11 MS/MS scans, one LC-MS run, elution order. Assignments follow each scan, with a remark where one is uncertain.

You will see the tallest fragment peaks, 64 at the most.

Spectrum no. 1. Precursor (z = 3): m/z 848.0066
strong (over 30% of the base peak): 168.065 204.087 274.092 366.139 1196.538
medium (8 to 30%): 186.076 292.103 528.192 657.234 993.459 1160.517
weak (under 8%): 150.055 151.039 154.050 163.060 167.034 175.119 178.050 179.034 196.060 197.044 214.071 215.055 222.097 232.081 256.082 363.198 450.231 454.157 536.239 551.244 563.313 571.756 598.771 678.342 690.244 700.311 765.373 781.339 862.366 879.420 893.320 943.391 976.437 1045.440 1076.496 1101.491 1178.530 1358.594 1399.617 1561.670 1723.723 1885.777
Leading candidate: N[Glycan:HexNAc3Hex4NeuAc1]NSDISSTR (probable, 90%)
Precursor error: +0.3 ppm; Residues whose order the peaks leave open: S7-T8
Peak labels:
* 175.119 = y1+
* 363.198 = y3+
* 450.231 = y4+
* 563.313 = y5+
* 678.342 = y6+
* 765.373 = y7+
* 879.420 = y8+
* 168.065 = ox HexNAc-2H2O
* 186.076 = ox HexNAc-H2O
* 204.087 = ox HexNAc
* 274.092 = ox NeuAc-H2O
* 292.103 = ox NeuAc
* 366.139 = ox HexHexNAc
* 528.192 = ox Hex2HexNAc
* 598.771 = Y1++
* 657.234 = ox HexHexNAcNeuAc
* 700.311 = Y2++
* 781.339 = Y3++
* 862.366 = Y4++
* 943.391 = Y5++
* 993.459 = Y0+
* 1196.538 = Y1+
* 1399.617 = Y2+
* 1561.670 = Y3+
* 1723.723 = Y4+
* 1885.777 = Y5+

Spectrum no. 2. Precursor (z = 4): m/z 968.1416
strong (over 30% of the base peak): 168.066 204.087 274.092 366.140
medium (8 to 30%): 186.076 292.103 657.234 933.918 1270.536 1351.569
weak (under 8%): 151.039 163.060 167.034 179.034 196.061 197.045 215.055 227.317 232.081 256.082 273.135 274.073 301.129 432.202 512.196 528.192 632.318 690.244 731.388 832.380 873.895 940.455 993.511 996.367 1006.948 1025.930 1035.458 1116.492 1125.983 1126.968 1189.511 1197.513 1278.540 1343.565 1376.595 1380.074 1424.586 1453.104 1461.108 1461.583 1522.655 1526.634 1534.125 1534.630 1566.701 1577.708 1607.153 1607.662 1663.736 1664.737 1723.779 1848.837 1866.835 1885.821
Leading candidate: HYTNSSQDVTVPC[Carbamidomethyl]R with an N-glycan of about 2206 Da, composition not settled (probable, 90%)
Peak labels:
* 432.202 = y3+
* 632.318 = y5+
* 731.388 = y6+
* 301.129 = b2+
* 273.135 = a2+
* 168.066 = ox HexNAc-2H2O
* 186.076 = ox HexNAc-H2O
* 204.087 = ox HexNAc
* 274.092 = ox NeuAc-H2O
* 292.103 = ox NeuAc
* 366.140 = ox HexHexNAc
* 512.196 = ox HexHexNAcFuc
* 528.192 = ox Hex2HexNAc
* 657.234 = ox HexHexNAcNeuAc
* 832.380 = Y0++
* 933.918 = Y1++
* 1006.948 = Y1+Fuc++
* 1035.458 = Y2++
* 1116.492 = Y3++
* 1197.513 = Y4++
* 1278.540 = Y5++
* 1663.736 = Y0+
* 1866.835 = Y1+
* 1664.737 = Y0+ iso1

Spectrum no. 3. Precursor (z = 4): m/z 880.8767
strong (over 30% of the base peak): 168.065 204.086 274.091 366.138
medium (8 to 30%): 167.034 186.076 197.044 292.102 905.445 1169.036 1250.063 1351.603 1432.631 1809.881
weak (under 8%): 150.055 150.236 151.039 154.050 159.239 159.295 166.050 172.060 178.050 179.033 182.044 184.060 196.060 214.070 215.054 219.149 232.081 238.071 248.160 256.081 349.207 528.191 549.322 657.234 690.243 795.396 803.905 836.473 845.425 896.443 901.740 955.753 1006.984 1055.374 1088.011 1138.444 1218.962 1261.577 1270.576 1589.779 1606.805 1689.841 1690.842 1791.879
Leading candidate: FVEGSHN[Glycan:HexNAc4Hex5NeuAc1]STVSLTTK (probable, 90%)
Precursor error: +0.2 ppm; Residues whose order the peaks leave open: F1-N7, S8-V10, S11-L12, T14-K15
Peak labels:
* 248.160 = y2+
* 349.207 = y3+
* 549.322 = y5+
* 836.473 = y8+
* 219.149 = a2+
* 168.065 = ox HexNAc-2H2O
* 186.076 = ox HexNAc-H2O
* 204.086 = ox HexNAc
* 274.091 = ox NeuAc-H2O
* 292.102 = ox NeuAc
* 366.138 = ox HexHexNAc
* 528.191 = ox Hex2HexNAc
* 657.234 = ox HexHexNAcNeuAc
* 803.905 = Y0++
* 905.445 = Y1++
* 1006.984 = Y2++
* 1088.011 = Y3++
* 1169.036 = Y4++
* 1250.063 = Y5++
* 1606.805 = Y0+
* 1809.881 = Y1+

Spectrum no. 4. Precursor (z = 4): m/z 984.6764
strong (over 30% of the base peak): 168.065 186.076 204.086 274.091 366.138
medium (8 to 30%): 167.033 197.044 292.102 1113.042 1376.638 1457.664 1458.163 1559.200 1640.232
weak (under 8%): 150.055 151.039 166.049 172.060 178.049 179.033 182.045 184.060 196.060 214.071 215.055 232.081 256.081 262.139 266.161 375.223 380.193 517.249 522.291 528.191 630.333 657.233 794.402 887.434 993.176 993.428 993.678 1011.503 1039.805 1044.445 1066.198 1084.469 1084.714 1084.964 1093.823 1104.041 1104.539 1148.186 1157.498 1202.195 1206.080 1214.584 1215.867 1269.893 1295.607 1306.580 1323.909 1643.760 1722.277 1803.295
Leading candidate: ELHHLQEQN[Glycan:HexNAc4Hex5NeuAc1]VSNAFLDK (probable, 90%)
Precursor error: +0.7 ppm; Residues whose order the peaks leave open: E1-H3, Q6-E7, Q8-V10, S11-A13, D16-K17
Peak labels:
* 262.139 = y2+
* 375.223 = y3+
* 522.291 = y4+
* 794.402 = y7+
* 380.193 = b3+
* 517.249 = b4+
* 630.333 = b5+
* 887.434 = b7+
* 168.065 = ox HexNAc-2H2O
* 186.076 = ox HexNAc-H2O
* 204.086 = ox HexNAc
* 274.091 = ox NeuAc-H2O
* 292.102 = ox NeuAc
* 366.138 = ox HexHexNAc
* 528.191 = ox Hex2HexNAc
* 657.233 = ox HexHexNAcNeuAc
* 1011.503 = Y0++
* 1113.042 = Y1++
* 1214.584 = Y2++
* 1295.607 = Y3++
* 1376.638 = Y4++
* 1457.664 = Y5++
* 1458.163 = Y5++ iso1

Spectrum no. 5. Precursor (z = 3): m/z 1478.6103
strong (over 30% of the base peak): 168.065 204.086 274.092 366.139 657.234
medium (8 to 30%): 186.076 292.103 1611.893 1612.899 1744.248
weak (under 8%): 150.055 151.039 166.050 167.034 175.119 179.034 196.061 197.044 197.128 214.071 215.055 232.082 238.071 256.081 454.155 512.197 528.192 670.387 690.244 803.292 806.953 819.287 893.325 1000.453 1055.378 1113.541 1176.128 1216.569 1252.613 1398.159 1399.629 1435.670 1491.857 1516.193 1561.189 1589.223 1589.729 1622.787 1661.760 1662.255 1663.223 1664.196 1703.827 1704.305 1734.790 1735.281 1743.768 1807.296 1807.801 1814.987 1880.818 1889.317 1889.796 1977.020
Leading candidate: none found

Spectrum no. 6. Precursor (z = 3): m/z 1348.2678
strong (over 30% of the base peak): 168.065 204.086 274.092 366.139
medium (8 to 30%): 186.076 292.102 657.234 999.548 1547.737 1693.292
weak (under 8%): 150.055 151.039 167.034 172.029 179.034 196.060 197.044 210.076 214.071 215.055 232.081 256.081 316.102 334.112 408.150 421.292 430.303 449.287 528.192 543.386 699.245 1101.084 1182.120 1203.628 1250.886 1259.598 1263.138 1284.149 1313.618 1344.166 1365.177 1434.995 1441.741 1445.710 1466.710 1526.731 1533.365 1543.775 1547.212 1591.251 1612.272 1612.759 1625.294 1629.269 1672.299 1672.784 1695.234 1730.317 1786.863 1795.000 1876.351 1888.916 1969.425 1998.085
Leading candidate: VVLHPN[Glycan:HexNAc5Hex4NeuAc2]YSQVDIGLIK selected as M+2 (probable, 90%)
Residues whose order the peaks leave open: V1-H4, P5-D11, G13-K16
Peak labels:
* 430.303 = y4+
* 543.386 = y5+
* 449.287 = b4+
* 421.292 = a4+
* 168.065 = ox HexNAc-2H2O
* 186.076 = ox HexNAc-H2O
* 204.086 = ox HexNAc
* 274.092 = ox NeuAc-H2O
* 292.102 = ox NeuAc
* 366.139 = ox HexHexNAc
* 528.192 = ox Hex2HexNAc
* 657.234 = ox HexHexNAcNeuAc
* 999.548 = Y1++
* 1101.084 = Y2++
* 1182.120 = Y3++
* 1263.138 = Y4++
* 1344.166 = Y5++
* 1795.000 = Y0+
* 1998.085 = Y1+

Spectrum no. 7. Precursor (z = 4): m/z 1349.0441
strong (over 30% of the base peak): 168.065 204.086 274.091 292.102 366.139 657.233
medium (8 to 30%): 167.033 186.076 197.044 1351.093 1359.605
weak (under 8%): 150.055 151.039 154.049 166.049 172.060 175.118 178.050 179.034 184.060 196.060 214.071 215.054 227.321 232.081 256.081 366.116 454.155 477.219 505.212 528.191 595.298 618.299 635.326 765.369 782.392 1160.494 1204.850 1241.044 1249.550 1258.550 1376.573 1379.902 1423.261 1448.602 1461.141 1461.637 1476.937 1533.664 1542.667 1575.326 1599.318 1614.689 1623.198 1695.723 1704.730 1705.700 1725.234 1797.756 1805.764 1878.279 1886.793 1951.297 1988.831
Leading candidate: QQQHLFGSNVTDC[Carbamidomethyl]SGNFC[Carbamidomethyl]LFR carrying about 2878 Da of N-glycan of unsettled composition (probable, 90%)
Peak labels:
* 175.118 = y1+
* 595.298 = y4+
* 1160.494 = y9+
* 1376.573 = y11+
* 635.326 = b5+
* 782.392 = b6+
* 505.212 = b4-NH3+
* 618.299 = b5-NH3+
* 765.369 = b6-NH3+
* 168.065 = ox HexNAc-2H2O
* 186.076 = ox HexNAc-H2O
* 204.086 = ox HexNAc
* 274.091 = ox NeuAc-H2O
* 292.102 = ox NeuAc
* 366.139 = ox HexHexNAc
* 528.191 = ox Hex2HexNAc
* 657.233 = ox HexHexNAcNeuAc
* 1359.605 = Y1++
* 1461.141 = Y2++
* 1623.198 = Y4++
* 1461.637 = Y2++ iso1

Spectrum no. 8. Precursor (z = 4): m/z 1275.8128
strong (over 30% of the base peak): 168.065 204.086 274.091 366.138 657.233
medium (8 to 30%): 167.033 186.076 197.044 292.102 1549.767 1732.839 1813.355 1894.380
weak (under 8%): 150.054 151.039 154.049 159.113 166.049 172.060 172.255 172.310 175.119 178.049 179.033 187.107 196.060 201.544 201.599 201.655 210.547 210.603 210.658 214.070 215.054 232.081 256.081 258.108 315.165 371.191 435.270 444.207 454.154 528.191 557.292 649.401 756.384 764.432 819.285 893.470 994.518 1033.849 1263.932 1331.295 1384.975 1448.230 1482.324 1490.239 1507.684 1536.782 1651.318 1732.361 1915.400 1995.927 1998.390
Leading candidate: SVQEIQATFFYFTPN[Glycan:HexNAc4Hex5NeuAc2]KTEDTIFLR (probable, 90%)
Precursor error: +0.1 ppm; Residues whose order the peaks leave open: S1-V2, Q6-A7, T8-K16, T20-I21, F22-L23
Peak labels:
* 175.119 = y1+
* 435.270 = y3+
* 649.401 = y5+
* 764.432 = y6+
* 893.470 = y7+
* 994.518 = y8+
* 187.107 = b2+
* 315.165 = b3+
* 444.207 = b4+
* 557.292 = b5+
* 756.384 = b7+
* 159.113 = a2+
* 168.065 = ox HexNAc-2H2O
* 186.076 = ox HexNAc-H2O
* 204.086 = ox HexNAc
* 274.091 = ox NeuAc-H2O
* 292.102 = ox NeuAc
* 366.138 = ox HexHexNAc
* 528.191 = ox Hex2HexNAc
* 657.233 = ox HexHexNAcNeuAc
* 1448.230 = Y0++
* 1549.767 = Y1++
* 1651.318 = Y2++
* 1813.355 = Y4++
* 1894.380 = Y5++
* 258.108 = internal QE
* 371.191 = internal QEI

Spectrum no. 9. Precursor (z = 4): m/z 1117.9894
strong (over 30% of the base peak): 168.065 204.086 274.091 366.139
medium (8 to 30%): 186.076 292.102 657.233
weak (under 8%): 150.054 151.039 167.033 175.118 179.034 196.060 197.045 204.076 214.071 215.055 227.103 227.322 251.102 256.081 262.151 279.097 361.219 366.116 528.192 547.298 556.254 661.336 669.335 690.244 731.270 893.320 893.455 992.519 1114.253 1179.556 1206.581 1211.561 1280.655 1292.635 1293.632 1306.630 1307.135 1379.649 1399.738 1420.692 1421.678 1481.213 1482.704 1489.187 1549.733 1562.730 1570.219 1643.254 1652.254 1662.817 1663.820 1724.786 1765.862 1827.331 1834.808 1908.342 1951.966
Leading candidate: MLN[Glycan:HexNAc4Hex5Fuc1NeuAc1]TSSLLEQLNEQFNWVSR (probable, 90%)
Precursor error: +3.2 ppm; Residues whose order the peaks leave open: M1-L7, N12-F15
Peak labels:
* 175.118 = y1+
* 262.151 = y2+
* 361.219 = y3+
* 547.298 = y4+
* 661.336 = y5+
* 1179.556 = y9+
* 1292.635 = y10+
* 1420.692 = y11+
* 1549.733 = y12+
* 1662.817 = y13+
* 168.065 = ox HexNAc-2H2O
* 186.076 = ox HexNAc-H2O
* 204.086 = ox HexNAc
* 274.091 = ox NeuAc-H2O
* 292.102 = ox NeuAc
* 366.139 = ox HexHexNAc
* 528.192 = ox Hex2HexNAc
* 657.233 = ox HexHexNAcNeuAc
* 1306.630 = Y1++
* 1481.213 = Y2+Fuc++
* 1489.187 = Y3++
* 1570.219 = Y4++
* 1293.632 = y10+ iso1
* 1307.135 = Y1++ iso1
* 1663.820 = y13+ iso1

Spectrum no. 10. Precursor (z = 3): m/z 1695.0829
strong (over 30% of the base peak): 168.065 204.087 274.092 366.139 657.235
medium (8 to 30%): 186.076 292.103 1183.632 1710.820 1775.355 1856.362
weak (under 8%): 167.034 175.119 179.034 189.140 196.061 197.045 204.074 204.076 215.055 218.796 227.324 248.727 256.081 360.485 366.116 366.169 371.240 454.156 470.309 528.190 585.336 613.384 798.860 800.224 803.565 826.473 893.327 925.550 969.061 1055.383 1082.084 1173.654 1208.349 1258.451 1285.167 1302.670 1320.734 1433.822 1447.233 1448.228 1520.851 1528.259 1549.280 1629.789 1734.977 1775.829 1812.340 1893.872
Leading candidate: VSNQTLSLFFTVLQDVPVR carrying about 2920 Da of N-glycan of unsettled composition (probable, 90%)
Peak labels:
* 175.119 = y1+
* 371.240 = y3+
* 470.309 = y4+
* 585.336 = y5+
* 826.473 = y7+
* 925.550 = y8+
* 1173.654 = y10+
* 1320.734 = y11+
* 1433.822 = y12+
* 1520.851 = y13+
* 1734.977 = y15+
* 168.065 = ox HexNAc-2H2O
* 186.076 = ox HexNAc-H2O
* 204.087 = ox HexNAc
* 274.092 = ox NeuAc-H2O
* 292.103 = ox NeuAc
* 366.139 = ox HexHexNAc
* 528.190 = ox Hex2HexNAc
* 657.235 = ox HexHexNAcNeuAc
* 1183.632 = Y1++
* 1285.167 = Y2++
* 1447.233 = Y4++
* 1528.259 = Y5++

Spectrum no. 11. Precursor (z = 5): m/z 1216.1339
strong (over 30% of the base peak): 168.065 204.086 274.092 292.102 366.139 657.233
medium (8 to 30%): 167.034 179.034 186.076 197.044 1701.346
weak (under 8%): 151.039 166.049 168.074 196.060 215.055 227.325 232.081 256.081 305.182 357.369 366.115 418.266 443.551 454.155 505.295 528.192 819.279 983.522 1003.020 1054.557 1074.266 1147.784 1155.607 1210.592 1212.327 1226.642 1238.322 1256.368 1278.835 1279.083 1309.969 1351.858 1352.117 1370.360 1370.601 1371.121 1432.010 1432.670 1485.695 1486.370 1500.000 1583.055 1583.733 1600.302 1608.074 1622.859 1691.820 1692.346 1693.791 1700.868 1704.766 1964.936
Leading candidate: QLAHQSNSTNIFFSPVSIATAFAM[Oxidation]LSLGTK with an N-glycan of about 2879 Da, composition not settled (probable, 90%)
Peak labels:
* 305.182 = y3+
* 418.266 = y4+
* 505.295 = y5+
* 983.522 = y9+
* 1054.557 = y10+
* 1155.607 = y11+
* 1226.642 = y12+
* 168.065 = ox HexNAc-2H2O
* 186.076 = ox HexNAc-H2O
* 204.086 = ox HexNAc
* 274.092 = ox NeuAc-H2O
* 292.102 = ox NeuAc
* 366.139 = ox HexHexNAc
* 528.192 = ox Hex2HexNAc
* 657.233 = ox HexHexNAcNeuAc
* 1309.969 = Y4+++
* 1700.868 = Y1++

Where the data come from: The sample: material: plasma. Protease for the digest: trypsin. Fragmentation used: HCD.